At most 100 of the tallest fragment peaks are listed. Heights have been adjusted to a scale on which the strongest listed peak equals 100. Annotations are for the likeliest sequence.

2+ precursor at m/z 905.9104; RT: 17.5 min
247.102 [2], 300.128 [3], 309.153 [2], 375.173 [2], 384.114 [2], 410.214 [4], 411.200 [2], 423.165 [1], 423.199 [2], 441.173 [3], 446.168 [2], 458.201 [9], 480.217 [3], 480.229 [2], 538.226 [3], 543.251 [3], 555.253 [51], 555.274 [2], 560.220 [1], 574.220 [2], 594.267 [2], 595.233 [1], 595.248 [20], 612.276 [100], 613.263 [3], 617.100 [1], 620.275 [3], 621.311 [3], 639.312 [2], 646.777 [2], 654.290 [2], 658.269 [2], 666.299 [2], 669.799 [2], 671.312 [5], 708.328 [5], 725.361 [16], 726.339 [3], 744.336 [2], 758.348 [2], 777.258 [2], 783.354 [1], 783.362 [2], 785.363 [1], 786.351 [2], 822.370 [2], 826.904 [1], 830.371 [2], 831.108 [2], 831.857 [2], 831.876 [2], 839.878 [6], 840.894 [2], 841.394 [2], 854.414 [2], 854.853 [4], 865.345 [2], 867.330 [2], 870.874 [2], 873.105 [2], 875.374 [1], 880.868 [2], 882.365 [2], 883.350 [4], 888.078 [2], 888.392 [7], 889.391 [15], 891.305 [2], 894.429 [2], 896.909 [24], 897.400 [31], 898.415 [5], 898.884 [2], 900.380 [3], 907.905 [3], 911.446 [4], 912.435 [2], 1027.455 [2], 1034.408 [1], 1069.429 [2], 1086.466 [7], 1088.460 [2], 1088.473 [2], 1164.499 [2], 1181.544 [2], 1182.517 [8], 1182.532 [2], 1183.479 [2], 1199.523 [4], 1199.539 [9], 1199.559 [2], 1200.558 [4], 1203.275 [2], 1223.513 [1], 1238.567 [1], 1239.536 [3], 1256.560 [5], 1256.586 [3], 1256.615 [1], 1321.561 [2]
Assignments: 247.102 (y2) | 300.128 (b3) | 410.214 (b4-H2O) | 411.200 (b4-NH3) | 423.199 (internal PPNN) | 441.173 (y4-NH3) | 458.201 (y4) | 538.226 (y5-NH3) | 543.251 (b5) | 555.253 (y5) | 595.248 (y6-NH3) | 612.276 (y6) | 620.275 (b11-NH3^2+) | 654.290 (b6-NH3) | 671.312 (b6) | 708.328 (y7-NH3) | 725.361 (y7) | 785.363 (b7) | 839.878 (b15^2+) | 882.365 (b8-H2O) | 883.350 (b8-NH3) | 896.909 (precursor-H2O^2+) | 897.400 (precursor-NH3^2+) | 900.380 (b8) | 911.446 (y8) | 1069.429 (b9-NH3) | 1086.466 (b9) | 1181.544 (b10-H2O) | 1182.517 (b10-NH3) | 1199.539 (b10) | 1238.567 (b11-H2O) | 1239.536 (b11-NH3) | 1256.560 (b11)
Leading candidate: QNGKDQNDWIGPPNNN (almost certain)
PTMs: none; Formula: C75H111N25O28; Monoisotopic mass: 1809.8030 Da; Mass error: +1.8 ppm; Bonds covered: 11 of 15; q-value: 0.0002; Observed mass: 1809.806 Da; Order not shown by the fragments: Q1-G3, K4-D5, P13-N14

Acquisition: This one is from Mus musculus. Recorded for this sample: material: pancreas; extract: endogenous peptide extract. Was there a digestion step? No, the peptides were measured without protease treatment. The mass spectrometer used for acquisition was timsTOF HT.